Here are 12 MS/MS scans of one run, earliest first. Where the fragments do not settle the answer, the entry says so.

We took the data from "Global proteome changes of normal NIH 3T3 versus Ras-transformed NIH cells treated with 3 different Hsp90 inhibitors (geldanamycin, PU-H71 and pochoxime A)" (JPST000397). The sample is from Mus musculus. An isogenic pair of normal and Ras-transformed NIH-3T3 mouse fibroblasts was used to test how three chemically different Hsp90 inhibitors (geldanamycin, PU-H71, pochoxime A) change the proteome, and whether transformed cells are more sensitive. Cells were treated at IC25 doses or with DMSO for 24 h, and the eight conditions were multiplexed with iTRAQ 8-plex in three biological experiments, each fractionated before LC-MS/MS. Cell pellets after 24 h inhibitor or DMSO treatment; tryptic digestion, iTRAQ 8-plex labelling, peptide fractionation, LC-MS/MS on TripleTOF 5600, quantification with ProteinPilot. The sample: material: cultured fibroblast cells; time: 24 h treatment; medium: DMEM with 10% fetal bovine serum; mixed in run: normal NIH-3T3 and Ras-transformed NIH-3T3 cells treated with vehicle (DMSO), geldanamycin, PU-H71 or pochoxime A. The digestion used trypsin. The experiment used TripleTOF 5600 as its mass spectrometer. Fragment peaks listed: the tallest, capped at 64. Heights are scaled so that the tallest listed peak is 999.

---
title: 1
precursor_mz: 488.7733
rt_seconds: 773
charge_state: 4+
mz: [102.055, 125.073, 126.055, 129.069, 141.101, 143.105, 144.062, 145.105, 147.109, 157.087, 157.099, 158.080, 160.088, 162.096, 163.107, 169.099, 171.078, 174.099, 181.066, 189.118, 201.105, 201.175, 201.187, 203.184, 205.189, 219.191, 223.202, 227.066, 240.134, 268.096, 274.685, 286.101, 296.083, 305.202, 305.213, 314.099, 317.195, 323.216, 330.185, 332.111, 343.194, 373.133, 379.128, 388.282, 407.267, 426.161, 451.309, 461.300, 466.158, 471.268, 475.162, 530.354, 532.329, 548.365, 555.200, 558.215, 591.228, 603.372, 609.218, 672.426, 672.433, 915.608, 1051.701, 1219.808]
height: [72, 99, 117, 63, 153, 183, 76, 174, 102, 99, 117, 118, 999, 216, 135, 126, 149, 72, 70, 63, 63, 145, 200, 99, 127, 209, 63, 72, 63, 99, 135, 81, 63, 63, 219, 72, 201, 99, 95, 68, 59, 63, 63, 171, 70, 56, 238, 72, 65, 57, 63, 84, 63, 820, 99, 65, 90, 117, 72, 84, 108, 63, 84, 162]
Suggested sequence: not identified

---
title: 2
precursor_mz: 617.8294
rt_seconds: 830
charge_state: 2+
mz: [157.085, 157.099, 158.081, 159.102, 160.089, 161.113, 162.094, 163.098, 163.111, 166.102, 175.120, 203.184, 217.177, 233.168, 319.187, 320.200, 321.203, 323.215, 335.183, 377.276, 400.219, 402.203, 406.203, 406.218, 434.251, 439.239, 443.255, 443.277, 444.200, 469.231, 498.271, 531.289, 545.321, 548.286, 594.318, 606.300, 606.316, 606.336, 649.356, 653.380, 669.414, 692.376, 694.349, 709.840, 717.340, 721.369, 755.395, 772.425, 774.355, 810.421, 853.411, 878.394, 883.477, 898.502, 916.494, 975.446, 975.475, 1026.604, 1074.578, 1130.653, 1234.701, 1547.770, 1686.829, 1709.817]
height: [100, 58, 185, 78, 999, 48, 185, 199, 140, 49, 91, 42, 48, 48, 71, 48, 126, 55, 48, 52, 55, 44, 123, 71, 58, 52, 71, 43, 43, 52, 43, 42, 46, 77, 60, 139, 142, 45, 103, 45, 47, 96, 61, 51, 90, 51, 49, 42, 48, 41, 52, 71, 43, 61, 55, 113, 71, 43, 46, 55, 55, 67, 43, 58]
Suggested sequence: unknown

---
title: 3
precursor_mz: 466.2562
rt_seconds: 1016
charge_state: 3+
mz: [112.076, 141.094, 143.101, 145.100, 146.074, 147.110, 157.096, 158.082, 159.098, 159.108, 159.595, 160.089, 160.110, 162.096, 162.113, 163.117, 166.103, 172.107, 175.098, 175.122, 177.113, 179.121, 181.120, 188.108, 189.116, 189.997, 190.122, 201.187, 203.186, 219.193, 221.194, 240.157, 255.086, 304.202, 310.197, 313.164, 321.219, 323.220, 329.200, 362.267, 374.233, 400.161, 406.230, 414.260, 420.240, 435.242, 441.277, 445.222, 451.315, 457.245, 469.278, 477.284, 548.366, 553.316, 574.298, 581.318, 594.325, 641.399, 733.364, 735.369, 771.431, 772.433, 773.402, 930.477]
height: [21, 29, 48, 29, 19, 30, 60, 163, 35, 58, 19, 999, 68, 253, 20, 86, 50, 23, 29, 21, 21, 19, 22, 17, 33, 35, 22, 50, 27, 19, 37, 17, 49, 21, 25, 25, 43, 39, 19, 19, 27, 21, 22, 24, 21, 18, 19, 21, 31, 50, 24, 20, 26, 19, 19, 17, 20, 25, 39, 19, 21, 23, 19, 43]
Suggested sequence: unidentified

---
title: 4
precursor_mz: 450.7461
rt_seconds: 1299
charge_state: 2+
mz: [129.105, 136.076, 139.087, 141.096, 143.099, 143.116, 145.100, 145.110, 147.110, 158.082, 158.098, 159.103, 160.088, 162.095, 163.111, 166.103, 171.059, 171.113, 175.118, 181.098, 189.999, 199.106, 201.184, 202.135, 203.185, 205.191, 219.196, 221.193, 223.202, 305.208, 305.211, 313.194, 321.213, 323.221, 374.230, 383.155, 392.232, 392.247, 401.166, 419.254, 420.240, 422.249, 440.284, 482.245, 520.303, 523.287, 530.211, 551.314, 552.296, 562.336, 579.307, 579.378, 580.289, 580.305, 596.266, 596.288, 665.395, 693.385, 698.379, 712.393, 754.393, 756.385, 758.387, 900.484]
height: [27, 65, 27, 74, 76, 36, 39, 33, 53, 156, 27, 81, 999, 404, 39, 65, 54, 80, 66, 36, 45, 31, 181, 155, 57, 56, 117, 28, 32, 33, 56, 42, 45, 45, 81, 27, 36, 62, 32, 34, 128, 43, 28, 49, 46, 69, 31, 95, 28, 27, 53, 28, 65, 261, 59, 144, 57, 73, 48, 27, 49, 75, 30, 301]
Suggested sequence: not identified

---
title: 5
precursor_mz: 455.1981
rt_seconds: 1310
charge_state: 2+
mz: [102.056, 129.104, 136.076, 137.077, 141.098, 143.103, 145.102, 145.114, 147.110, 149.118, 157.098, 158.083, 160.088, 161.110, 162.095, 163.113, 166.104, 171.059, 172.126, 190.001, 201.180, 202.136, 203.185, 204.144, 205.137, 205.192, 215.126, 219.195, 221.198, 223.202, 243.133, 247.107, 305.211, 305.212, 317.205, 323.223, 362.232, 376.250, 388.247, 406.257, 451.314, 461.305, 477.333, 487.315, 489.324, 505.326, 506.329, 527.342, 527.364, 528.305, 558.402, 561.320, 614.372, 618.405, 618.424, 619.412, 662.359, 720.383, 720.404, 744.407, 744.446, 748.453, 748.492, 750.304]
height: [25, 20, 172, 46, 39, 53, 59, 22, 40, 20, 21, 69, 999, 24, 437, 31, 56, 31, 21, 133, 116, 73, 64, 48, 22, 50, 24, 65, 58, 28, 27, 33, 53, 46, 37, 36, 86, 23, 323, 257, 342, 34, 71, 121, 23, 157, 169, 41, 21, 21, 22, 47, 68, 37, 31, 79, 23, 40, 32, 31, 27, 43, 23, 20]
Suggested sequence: none found

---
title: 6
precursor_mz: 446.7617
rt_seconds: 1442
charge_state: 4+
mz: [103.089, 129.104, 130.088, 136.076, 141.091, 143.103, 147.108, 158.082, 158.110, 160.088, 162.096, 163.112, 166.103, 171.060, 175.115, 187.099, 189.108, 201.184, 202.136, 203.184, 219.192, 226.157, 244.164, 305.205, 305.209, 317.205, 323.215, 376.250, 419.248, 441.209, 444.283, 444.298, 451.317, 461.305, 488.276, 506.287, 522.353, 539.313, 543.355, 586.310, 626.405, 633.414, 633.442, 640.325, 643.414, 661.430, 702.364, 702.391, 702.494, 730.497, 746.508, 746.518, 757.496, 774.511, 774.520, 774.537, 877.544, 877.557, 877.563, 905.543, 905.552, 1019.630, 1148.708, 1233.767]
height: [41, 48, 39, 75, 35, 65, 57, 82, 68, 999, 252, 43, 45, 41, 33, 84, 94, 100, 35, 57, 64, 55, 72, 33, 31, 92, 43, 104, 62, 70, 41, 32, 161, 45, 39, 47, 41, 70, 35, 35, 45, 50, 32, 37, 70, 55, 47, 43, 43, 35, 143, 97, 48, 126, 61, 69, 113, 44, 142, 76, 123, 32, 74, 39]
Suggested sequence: [iTRAQ8plex]-GGSSLGRWEVK[iTRAQ8plex]
Match confidence: long shot
Close rivals: none close
Interpreted peaks:
* 451.317 = y1
* 419.248 = b2
* 661.430 = y3-H2O
* 506.287 = b3
* 488.276 = b3-H2O

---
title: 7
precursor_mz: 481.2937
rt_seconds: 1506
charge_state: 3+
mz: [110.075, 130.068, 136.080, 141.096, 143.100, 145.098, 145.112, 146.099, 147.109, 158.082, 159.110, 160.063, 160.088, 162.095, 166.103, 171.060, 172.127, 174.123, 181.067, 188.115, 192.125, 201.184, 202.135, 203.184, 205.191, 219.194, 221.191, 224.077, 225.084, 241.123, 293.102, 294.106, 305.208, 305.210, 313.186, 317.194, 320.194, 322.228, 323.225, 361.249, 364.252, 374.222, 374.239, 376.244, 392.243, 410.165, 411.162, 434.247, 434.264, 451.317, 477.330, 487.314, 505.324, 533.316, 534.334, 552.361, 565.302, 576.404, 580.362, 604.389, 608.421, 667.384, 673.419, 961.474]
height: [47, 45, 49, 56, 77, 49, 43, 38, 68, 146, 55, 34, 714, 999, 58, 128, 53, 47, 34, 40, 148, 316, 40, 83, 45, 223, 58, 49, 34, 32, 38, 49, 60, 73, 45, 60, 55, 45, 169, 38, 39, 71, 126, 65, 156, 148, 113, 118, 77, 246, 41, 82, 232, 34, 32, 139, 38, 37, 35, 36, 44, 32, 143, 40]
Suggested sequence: not identified

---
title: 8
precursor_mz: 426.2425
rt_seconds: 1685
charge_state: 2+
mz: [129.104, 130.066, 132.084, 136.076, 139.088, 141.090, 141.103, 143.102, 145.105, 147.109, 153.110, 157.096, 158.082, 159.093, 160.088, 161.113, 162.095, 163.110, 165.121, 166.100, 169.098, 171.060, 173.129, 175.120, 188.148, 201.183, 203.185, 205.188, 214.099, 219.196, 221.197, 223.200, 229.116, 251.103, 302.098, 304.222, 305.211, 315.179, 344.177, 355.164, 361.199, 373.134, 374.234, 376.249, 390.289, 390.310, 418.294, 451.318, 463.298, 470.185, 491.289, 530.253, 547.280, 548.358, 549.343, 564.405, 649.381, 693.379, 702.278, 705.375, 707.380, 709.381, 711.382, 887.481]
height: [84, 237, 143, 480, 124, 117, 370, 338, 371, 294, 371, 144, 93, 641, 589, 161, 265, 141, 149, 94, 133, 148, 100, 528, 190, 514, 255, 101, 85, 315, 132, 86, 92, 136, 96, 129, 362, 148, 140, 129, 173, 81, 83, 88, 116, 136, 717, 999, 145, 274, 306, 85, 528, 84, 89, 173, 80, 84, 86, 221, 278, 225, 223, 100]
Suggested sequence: none found

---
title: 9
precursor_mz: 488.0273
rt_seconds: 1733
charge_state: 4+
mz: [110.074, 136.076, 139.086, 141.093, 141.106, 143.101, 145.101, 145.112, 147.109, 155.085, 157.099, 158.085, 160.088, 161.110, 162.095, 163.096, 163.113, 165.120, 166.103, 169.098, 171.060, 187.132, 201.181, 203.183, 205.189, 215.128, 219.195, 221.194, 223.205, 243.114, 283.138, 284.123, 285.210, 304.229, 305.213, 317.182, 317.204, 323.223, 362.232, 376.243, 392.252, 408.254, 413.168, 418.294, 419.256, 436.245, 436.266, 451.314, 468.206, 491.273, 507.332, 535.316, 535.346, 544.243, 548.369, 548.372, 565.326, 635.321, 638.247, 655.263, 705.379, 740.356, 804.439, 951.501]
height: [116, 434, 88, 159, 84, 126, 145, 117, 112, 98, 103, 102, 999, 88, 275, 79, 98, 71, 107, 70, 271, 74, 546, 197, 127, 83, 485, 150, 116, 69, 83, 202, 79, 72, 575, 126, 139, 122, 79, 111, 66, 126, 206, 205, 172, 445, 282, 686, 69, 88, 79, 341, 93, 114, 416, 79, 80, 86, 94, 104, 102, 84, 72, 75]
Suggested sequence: unassigned

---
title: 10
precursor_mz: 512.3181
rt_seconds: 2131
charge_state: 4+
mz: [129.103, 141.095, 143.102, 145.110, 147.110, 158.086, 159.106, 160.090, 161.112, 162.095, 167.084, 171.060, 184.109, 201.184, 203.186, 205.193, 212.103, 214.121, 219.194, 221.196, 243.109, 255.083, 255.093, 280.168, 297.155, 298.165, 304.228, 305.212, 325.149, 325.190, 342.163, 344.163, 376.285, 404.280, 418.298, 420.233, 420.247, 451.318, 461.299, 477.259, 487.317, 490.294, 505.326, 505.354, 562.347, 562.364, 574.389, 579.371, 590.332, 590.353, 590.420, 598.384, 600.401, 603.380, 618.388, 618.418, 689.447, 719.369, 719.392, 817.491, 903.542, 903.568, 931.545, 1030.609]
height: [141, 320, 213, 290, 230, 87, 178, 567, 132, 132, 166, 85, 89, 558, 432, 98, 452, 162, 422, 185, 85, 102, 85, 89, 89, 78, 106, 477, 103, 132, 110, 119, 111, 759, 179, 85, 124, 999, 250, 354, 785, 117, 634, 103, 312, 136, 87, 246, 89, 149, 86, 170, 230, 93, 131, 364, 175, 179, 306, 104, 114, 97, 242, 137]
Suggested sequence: none found

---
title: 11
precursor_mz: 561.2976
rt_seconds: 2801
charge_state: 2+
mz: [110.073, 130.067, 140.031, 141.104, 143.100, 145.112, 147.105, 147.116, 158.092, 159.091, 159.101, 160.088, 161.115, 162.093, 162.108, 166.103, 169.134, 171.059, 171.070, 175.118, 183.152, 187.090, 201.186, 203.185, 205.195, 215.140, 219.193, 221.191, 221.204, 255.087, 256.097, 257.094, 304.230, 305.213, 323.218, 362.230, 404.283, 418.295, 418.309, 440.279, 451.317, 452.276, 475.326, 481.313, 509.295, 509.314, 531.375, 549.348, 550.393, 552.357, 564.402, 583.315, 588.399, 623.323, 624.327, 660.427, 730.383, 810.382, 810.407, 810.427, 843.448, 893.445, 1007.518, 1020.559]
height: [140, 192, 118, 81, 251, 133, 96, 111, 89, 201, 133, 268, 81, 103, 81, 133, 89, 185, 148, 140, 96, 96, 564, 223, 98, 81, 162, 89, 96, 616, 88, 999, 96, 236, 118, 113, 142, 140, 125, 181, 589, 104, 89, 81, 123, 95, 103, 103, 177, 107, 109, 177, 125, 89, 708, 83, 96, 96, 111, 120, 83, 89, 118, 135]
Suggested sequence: no confident match

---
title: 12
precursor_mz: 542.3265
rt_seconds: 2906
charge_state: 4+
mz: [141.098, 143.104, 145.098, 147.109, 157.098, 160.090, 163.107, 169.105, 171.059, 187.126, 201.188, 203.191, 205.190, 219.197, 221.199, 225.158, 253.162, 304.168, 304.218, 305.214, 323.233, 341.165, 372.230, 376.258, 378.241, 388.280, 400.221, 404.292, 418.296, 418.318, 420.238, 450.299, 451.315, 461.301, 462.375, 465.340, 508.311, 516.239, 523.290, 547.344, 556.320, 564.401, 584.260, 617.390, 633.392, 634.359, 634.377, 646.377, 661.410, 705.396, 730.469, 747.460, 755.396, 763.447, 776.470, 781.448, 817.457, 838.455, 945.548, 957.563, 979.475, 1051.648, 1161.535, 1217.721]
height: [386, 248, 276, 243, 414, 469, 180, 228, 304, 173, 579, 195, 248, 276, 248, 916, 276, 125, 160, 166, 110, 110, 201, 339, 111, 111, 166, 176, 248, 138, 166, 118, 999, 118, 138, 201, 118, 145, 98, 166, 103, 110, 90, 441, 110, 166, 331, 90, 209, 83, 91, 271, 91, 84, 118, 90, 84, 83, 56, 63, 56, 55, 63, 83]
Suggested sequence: not identified